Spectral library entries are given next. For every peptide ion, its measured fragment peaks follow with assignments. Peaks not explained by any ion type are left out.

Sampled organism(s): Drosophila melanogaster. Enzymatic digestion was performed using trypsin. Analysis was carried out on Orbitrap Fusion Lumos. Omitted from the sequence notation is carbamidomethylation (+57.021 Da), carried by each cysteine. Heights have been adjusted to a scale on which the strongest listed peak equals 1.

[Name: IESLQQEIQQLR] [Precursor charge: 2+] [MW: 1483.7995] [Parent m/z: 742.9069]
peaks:
peak(175.12, 0.142) y1
peak(215.14, 0.167) a2
peak(243.14, 0.178) b2
peak(330.17, 0.173) b3
peak(416.27, 0.160) y3
peak(544.32, 0.338) y4
peak(657.39, 0.293) y5
peak(786.44, 0.438) y6
peak(914.50, 1.000) y7
peak(1042.56, 0.735) y8
peak(1155.64, 0.240) y9
peak(1242.68, 0.704) y10
Certainty: 0.99

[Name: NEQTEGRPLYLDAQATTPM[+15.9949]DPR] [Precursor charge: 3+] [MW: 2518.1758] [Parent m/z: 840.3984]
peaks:
peak(244.09, 0.109) b2
peak(272.17, 1.000) y2
peak(360.12, 0.068) int PM[+15.9949]D
peak(372.14, 0.089) b3
peak(631.29, 0.507) y5
peak(708.84, 0.139) b12²⁺
peak(732.32, 0.368) y6
peak(744.36, 0.152) b13²⁺
peak(815.37, 0.251) b7
peak(816.36, 0.124) y7-NH3
peak(833.38, 0.588) y7
peak(834.40, 0.209) prec-H2O³⁺
peak(843.90, 0.116) b15²⁺
peak(904.42, 0.508) y8
peak(935.95, 0.099) b17-H2O²⁺
peak(1032.47, 0.110) y9
peak(1074.54, 0.174) y19²⁺
peak(1138.57, 0.119) y20²⁺
peak(1188.54, 0.211) b10
peak(1487.71, 0.235) b13
Certainty: 0.99

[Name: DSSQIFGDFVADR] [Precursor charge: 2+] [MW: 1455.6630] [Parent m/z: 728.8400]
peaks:
peak(175.07, 0.025) a2
peak(175.12, 0.030) y1
peak(203.07, 0.070) b2
peak(216.10, 0.065) int SQ
peak(272.09, 0.042) b3-H2O
peak(361.19, 0.044) y3
peak(400.15, 0.093) b4-H2O
peak(418.16, 0.108) b4
peak(503.25, 0.027) a5
peak(514.22, 0.026) b5-NH3
peak(531.24, 0.050) b5
peak(607.32, 0.101) y5
peak(779.37, 0.427) y7
peak(926.44, 1.000) y8
peak(1039.51, 0.401) y9
Certainty: 0.99

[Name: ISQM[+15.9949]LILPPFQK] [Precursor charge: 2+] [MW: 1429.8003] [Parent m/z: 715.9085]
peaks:
peak(147.11, 0.132) y1
peak(201.12, 0.202) b2
peak(301.19, 0.193) a3
peak(476.22, 0.241) b4
peak(616.35, 1.000) y5
peak(729.42, 0.385) y6
peak(1102.64, 0.327) y9
Certainty: 0.99